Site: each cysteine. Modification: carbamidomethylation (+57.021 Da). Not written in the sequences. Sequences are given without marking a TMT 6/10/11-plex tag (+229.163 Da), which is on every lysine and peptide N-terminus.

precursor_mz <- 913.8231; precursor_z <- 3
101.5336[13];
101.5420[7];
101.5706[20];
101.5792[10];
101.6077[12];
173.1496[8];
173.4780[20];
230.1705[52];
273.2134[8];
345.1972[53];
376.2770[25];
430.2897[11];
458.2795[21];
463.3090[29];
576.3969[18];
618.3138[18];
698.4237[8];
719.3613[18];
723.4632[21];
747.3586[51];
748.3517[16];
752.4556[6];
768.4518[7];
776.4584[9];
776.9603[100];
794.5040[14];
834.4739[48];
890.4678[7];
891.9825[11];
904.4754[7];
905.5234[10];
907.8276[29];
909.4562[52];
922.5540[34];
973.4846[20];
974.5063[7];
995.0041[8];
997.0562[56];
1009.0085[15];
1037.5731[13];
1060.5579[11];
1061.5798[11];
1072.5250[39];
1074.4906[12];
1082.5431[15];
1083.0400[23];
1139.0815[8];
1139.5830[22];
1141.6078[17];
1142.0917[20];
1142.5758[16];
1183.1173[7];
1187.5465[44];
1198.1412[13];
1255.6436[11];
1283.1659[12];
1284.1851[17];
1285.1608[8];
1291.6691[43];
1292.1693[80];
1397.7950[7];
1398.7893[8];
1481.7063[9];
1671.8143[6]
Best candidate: DICEPLDDGTKDQAFISK - 0.99
PTMs: only the fixed ones; Chemical formula: C111[13C]12H198N25[15N]3O39S; Monoisotopic mass: 2738.4405 Da; Error: +2.5 ppm; Matched intensity: 68%; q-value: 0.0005; From protein: Guanosine nucleotide diphosphate dissociation inhibitor (CHLRE_09g388467v5, A8J146); Precursor neutral mass: 2738.447 Da; Order taken from the database: P5-L6, G9-K11
Assignments: {"376.2770": "y1+", "463.3090": "y2+", "576.3969": "y3+", "723.4632": "y4+", "794.5040": "y5+", "922.5540": "y6+", "1037.5731": "y7+", "776.9603": "y10++", "834.4739": "y11++", "891.9825": "y12++", "997.0562": "y14++", "1061.5798": "y15++", "1141.6078": "y16++", "1198.1412": "y17++", "345.1972": "b1+", "458.2795": "b2+", "618.3138": "b3+", "747.3586": "b4+", "1072.5250": "b7+", "1187.5465": "b8+", "909.4562": "b12++", "973.4846": "b13++", "1009.0085": "b14++", "1082.5431": "b15++", "1139.0815": "b16++", "905.5234": "y6-NH3+", "768.4518": "y10-NH3++", "430.2897": "a2+", "719.3613": "a4+", "907.8276": "precursor-H2O+++", "230.1705": "intact tag", "1083.0400": "b15++ iso1", "1139.5830": "b16++ iso1"}

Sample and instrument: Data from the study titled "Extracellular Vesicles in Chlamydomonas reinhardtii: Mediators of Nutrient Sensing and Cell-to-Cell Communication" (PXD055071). Sample from Chlamydomonas reinhardtii. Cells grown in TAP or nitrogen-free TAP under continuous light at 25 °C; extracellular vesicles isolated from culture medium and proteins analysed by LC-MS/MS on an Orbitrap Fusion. Sample details: material: extracellular vesicles from culture medium. The digestion used trypsin. Note that the data were acquired on Orbitrap Fusion with HCD fragmentation.